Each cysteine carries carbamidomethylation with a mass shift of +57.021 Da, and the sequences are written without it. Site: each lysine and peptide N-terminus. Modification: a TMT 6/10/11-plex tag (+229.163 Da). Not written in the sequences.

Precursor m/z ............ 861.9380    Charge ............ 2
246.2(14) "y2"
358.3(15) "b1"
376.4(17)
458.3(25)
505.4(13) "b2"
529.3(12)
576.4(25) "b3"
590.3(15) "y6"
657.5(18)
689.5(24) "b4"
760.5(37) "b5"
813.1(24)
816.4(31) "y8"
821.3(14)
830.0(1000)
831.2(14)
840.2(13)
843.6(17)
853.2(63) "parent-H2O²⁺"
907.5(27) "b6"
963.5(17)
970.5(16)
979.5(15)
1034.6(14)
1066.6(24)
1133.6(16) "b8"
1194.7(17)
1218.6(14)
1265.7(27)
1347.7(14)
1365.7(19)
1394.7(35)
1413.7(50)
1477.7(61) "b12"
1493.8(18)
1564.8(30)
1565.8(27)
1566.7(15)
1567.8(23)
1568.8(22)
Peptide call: QFALAM(ox)PEATGDAR (prob. 99%)
Modifications: oxidation on M6
Formula: C71[13C]4H120N19[15N]O24S
Calculated mass: 1721.8610 Da
Mass error: +0.3 ppm
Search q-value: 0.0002
Protein's organism: Homo sapiens

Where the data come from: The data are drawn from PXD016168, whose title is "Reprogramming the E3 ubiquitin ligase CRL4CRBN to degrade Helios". This one is from Homo sapiens. Recorded for this sample: run type: fraction series; strain: Jurkat; material: cells; health: T-cell acute lymphoblastic leukemia cell line; time: 4 hours; tmt channels: vehicle (DMSO) x3, ALV1 1 µM, ALV2 1 µM; fraction: 24. The protease here was trypsin. These are CID spectra acquired on Orbitrap Fusion Lumos. Expect fragment mass errors of up to 0.5 m/z.